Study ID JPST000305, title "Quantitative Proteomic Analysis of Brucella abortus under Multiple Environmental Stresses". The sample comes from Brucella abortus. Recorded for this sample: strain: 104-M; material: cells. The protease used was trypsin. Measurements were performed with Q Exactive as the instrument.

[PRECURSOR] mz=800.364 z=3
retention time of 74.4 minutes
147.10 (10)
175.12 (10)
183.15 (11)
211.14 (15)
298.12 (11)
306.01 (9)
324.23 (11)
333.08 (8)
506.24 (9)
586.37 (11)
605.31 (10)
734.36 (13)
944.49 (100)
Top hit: EWEGTPYFDGC[Carbamidomethyl]LPIEVMAER
Confidence: strong
PTMs: carbamidomethylation on C11 | Elemental formula: C107H155N25O34S2 | Monoisotopic mass: 2398.0610 Da | Bonds covered: 5 of 19 | Protein's organism: Brucella abortus | Precursor neutral mass: 2398.070 Da
Peak labels:
- y(1), 175.12
- internal LP-CO, 183.15
- internal LP, 211.14
- b(2)-H2O, 298.12
- internal LPI, 324.23
- y(4), 506.24
- y(5), 605.31
- y(6), 734.36
- y(8), 944.49